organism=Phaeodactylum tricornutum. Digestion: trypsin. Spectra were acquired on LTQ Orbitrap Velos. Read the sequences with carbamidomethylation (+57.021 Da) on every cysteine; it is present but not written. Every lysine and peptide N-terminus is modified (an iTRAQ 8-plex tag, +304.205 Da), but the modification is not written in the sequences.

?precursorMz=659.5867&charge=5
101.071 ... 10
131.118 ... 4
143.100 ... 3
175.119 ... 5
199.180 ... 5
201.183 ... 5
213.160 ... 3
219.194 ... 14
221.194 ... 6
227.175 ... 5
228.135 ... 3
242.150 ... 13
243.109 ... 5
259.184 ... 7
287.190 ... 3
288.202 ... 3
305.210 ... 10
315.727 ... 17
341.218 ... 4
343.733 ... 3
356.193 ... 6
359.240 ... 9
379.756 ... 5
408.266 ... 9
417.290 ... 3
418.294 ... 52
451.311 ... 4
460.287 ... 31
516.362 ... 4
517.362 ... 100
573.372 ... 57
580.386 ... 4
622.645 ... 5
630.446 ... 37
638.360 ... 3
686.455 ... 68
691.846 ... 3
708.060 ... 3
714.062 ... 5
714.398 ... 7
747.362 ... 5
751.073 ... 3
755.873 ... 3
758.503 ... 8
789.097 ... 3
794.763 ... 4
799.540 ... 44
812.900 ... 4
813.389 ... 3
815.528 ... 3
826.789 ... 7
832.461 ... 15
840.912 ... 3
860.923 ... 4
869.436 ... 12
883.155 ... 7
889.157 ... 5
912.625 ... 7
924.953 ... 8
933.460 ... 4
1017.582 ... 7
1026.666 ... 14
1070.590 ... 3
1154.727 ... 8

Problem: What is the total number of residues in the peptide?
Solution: Length: 24 residues.

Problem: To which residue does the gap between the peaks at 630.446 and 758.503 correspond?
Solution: With a residue mass of 128.059, glutamine (Q) matches the gap of 128.057.

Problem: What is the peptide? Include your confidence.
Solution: IVLQGSDFSDNKNLQNLLILTAIR
How sure: 0.99

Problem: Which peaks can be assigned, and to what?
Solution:
101.071: Q immonium
175.119: y1
199.180: internal LL-CO
213.160: internal VL
227.175: internal LL
228.135: internal NL
242.150: internal LQ
243.109: internal QN
287.190: y5 2+
288.202: y2
305.210: whole tag
341.218: internal VLQ
343.733: y6 2+
356.193: internal NLQ
359.240: y3
418.294: b1
460.287: y4
517.362: b2
573.372: y5
630.446: b3
686.455: y6
758.503: b4
799.540: y7
815.528: b5
912.625: y8
1017.582: b7
1026.666: y9
1070.590: b14 2+
1154.727: y10

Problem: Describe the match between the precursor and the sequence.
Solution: The error is +0.1 ppm relative to the theoretical m/z of 659.5866.

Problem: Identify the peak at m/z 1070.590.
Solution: What appears at m/z 1070.590 is b14 2+, namely the first 14 residues (IVLQGSDFSDNKNL), charge 2+.

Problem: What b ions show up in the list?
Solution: b1, b2, b3, b4, b5, b7 and b14.

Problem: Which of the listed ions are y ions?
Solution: y1, y2, y3, y4, y5, y6, y7, y8, y9 and y10.